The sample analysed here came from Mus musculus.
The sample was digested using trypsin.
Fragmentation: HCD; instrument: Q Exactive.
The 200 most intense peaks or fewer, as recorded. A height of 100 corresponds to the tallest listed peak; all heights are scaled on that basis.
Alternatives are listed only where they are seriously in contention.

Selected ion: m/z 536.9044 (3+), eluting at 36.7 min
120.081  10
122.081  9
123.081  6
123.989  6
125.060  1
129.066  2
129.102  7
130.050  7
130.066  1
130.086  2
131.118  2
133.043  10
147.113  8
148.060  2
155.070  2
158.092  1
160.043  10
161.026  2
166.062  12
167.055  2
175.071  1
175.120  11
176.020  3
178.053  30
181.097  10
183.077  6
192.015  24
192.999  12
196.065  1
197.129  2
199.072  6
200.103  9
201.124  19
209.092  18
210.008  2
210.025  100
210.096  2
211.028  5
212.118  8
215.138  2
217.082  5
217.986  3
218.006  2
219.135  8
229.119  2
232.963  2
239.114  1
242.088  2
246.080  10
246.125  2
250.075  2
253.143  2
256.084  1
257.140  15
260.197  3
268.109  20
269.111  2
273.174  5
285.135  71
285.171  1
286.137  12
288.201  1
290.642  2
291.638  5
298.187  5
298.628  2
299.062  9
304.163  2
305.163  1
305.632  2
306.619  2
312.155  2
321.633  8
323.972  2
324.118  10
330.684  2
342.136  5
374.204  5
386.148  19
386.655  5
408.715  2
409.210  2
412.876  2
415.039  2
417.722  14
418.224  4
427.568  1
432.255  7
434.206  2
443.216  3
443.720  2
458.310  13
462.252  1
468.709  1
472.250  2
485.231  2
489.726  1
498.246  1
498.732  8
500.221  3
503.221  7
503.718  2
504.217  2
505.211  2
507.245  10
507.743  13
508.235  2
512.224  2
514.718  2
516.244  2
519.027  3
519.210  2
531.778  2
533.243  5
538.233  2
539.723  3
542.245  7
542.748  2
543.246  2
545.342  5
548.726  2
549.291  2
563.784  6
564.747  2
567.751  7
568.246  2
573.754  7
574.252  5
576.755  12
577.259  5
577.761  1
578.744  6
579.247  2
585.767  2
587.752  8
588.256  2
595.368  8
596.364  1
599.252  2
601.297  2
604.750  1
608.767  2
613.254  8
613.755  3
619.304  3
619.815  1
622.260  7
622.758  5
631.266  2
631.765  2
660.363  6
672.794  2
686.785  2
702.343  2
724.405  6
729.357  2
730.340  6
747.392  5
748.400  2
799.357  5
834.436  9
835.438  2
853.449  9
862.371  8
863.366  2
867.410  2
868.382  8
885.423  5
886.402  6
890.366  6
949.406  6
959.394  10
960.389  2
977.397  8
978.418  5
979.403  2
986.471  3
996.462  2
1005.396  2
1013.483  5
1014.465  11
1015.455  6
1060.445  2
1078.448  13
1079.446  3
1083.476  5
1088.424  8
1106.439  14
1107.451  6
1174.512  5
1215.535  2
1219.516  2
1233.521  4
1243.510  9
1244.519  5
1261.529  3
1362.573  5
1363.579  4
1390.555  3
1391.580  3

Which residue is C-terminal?
Residue: serine (S).

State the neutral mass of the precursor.
Mass (neutral) 1607.691 Da, computed as (m/z − 1.00728) × 3.

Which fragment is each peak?
immonium F: 120.08
immonium C(cam): 133.04
y2-H2O: 201.12
y2: 219.14
a2: 257.14
b2: 285.14
b2 isotope: 286.14
b7-H2O^2: 434.21
b7^2: 443.22
b7^2 isotope: 443.72
int TVRD: 472.25
b8-H2O^2: 498.73
b9-H2O^2: 578.74
b9-H2O^2 isotope: 579.25
b9^2: 587.75
b9^2 isotope: 588.26
b10-H2O^2: 622.26
b10-H2O^2 isotope: 622.76
b10^2: 631.27
b10^2 isotope: 631.77
b11-H2O^2: 686.79
b7-H2O: 867.41
b7: 885.42
a8: 986.47
b8-H2O: 996.46
b8: 1014.47
y9-H2O: 1106.44
y9-H2O isotope: 1107.45
b10-H2O: 1243.51
b10-H2O isotope: 1244.52
b10: 1261.53

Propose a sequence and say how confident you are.
* FHTVRDEEC[Carbamidomethyl]SELS (0.99)

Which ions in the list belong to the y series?
y2.

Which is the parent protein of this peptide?
Major urinary protein 11 (Mup11, P04938), residues 75 to 87 (other genes whose proteins hold it: 10).